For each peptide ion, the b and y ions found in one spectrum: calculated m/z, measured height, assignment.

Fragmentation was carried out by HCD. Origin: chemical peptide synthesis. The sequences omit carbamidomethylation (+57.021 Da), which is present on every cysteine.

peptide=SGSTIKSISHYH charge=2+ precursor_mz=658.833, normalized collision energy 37
145.061[9] (b2)
156.077[100] (y1)
232.093[4] (b3)
319.140[31] (y2)
333.140[8] (b4)
446.225[3] (b5)
456.199[6] (y3)
543.231[9] (y4)
656.315[4] (y5)
661.352[8] (b7)
743.347[15] (y6)
861.468[5] (b9)
871.442[20] (y7)
984.526[8] (y8)
998.527[9] (b10)
1161.590[8] (b11)

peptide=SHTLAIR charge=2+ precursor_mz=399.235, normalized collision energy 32
175.119[22] (y1)
225.098[83] (b2)
326.146[7] (b3)
355.719[12] (y6^2+)
359.240[11] (y3)
472.324[31] (y4)
573.372[100] (y5)

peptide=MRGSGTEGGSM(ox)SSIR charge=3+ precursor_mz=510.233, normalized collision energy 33
175.119[21] (y1)
288.149[7] (b2)
288.203[9] (y2)
295.639[4] (b6^2+)
305.155[14] (y5^2+)
348.671[16] (y6^2+)
360.161[4] (b7^2+)
375.235[27] (y3)
377.182[3] (y7^2+)
388.671[5] (b8^2+)
405.692[5] (y8^2+)
417.182[3] (b9^2+)
432.202[6] (b4)
460.698[2] (b10^2+)
462.267[100] (y4)
470.214[3] (y9^2+)
489.224[25] (b5)
590.271[59] (b6)
609.302[37] (y5)
621.275[2] (y13^2+)
696.334[20] (y6)
719.314[47] (b7)
753.356[18] (y7)
776.336[20] (b8)
810.377[47] (y8)
833.357[23] (b9)
920.389[7] (b10)
939.420[5] (y9)

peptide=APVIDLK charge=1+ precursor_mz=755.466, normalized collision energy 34
147.113[21] (y1)
169.097[46] (b2)
260.197[53] (y2)
268.166[92] (b3)
375.224[55] (y3)
381.250[25] (b4)
488.308[56] (y4)
496.277[100] (b5)
587.376[8] (y5)
609.361[20] (b6)
684.429[24] (y6)

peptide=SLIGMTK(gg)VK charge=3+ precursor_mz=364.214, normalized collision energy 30
147.113[36] (y1)
201.123[46] (b2)
246.181[25] (y2)
314.207[5] (b3)
360.707[6] (y5^2+)
371.229[9] (b4)
488.319[33] (y3)
589.367[61] (y4)
720.407[50] (y5)
777.429[100] (y6)

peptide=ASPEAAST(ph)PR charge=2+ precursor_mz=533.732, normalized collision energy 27
159.076[2] (b2)
272.172[18] (y2)
385.172[1] (b4)
453.186[1] (y3)
454.697[100] (y8^2+)
456.209[2] (b5)
498.213[4] (y9^2+)
527.246[1] (b6)
540.218[4] (y4)
611.255[8] (y5)
682.292[16] (y6)
811.335[5] (y7)
908.387[6] (y8)

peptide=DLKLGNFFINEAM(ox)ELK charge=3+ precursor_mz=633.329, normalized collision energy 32
147.113[18] (y1)
229.118[12] (b2)
260.197[11] (y2)
389.239[9] (y3)
536.275[13] (y4)
607.312[41] (y5)
641.362[5] (b6)
736.355[32] (y6)
788.430[24] (b7)
835.435[13] (y14^2+)
850.398[100] (y7)
935.499[40] (b8)
963.482[21] (y8)
1048.583[8] (b9)
1110.550[11] (y9)

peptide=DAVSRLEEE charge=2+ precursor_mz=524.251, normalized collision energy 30
148.060[36] (y1)
187.071[53] (b2)
277.103[7] (y2)
286.140[12] (b3)
373.172[2] (b4)
406.146[1] (y3)
431.219[11] (y7^2+)
519.230[1] (y4)
529.273[9] (b5)
642.357[7] (b6)
675.331[9] (y5)
762.363[100] (y6)
771.400[35] (b7)
861.431[58] (y7)
900.442[25] (b8)

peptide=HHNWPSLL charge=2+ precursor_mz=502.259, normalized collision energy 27
132.102[83] (y1)
245.186[51] (y2)
275.125[29] (b2)
288.127[11] (b4^2+)
332.218[3] (y3)
336.654[16] (b5^2+)
380.170[77] (b6^2+)
389.168[15] (b3)
429.271[57] (y4)
436.712[33] (b7^2+)
575.247[100] (b4)
615.350[5] (y5)
759.332[85] (b6)
872.416[64] (b7)